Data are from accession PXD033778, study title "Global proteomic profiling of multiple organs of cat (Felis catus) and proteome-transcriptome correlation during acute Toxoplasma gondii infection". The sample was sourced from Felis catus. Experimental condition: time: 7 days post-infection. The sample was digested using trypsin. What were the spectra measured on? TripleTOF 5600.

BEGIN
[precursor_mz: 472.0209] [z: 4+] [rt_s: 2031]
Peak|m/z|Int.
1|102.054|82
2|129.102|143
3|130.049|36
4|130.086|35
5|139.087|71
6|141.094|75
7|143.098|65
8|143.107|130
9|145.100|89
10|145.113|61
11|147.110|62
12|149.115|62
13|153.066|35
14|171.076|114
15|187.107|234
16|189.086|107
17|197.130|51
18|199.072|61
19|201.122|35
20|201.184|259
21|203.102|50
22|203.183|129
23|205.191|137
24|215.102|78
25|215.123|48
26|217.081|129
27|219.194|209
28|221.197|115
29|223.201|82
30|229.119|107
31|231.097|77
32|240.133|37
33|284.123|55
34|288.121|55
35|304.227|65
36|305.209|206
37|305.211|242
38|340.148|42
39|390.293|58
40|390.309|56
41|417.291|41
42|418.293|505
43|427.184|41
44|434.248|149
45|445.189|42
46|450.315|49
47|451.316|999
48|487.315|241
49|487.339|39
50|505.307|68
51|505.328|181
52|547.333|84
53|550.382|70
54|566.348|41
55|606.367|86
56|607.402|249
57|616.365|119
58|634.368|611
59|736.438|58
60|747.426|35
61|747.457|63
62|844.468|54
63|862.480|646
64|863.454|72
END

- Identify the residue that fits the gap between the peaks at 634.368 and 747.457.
  Spacing 113.089 -> leucine or isoleucine (L/I), residue mass 113.084.

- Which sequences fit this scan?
  (itraq8)-LSEIDVSTEGVK(itraq8) - 0.99

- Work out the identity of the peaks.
  Imm-E = 102.054, int ST-H2O = 171.076, int VS = 187.107, int ST = 189.086, int SE-H2O = 199.072, int ID-CO = 201.122, int TE-CO = 203.102, int DV = 215.102, int SE = 217.081, int ID = 229.119, int TE = 231.097, tag ion = 305.211, a1+ = 390.293, b1+ = 418.293, int SEID = 445.189, y1+ = 451.316, b2-H2O+ = 487.315, b2+ = 505.328, y2+ = 550.382, a3+ = 606.367, y3+ = 607.402, b3-H2O+ = 616.365, b3+ = 634.368, y4+ = 736.438, b4+ = 747.457, b5-H2O+ = 844.468, b5+ = 862.480

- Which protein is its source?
  EF-hand domain-containing protein (EFHD2, A0ABI8AK86), residues 178 to 189.

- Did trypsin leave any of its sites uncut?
  Missed cleavages: none.